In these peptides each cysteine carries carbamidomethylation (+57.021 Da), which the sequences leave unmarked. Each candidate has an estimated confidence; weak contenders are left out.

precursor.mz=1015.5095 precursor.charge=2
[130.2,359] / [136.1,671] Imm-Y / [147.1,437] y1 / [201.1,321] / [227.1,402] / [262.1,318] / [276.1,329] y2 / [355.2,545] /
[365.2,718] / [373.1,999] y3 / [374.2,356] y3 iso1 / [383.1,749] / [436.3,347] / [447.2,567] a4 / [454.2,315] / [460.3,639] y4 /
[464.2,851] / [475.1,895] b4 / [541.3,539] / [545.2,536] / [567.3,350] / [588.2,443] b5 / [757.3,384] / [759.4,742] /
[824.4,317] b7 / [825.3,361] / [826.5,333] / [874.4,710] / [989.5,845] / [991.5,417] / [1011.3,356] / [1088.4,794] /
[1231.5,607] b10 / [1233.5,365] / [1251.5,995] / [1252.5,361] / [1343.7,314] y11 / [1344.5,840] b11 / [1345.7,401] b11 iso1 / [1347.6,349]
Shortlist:
- (pyro)-QEAYLVHYEDLILSPEK	firm
Theoretical neutral mass: 2029.0044 Da
Mass error: +0.0 ppm
Intensity explained: 37%
Bonds covered: 10 of 16
Source protein: Sulfotransferase (Tery_1481, Q115Q4)
Protein positions: 335-351
Observed mass: 2029.004 Da

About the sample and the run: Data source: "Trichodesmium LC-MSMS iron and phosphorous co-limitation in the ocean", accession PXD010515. The sample comes from Trichodesmium erythraeum IMS101. Conditions of this sample: strain: IMS101. Digestion of the proteins employed trypsin. Mass spectrometer: Orbitrap Fusion. MS2 resolution: low (0.5 m/z tolerance).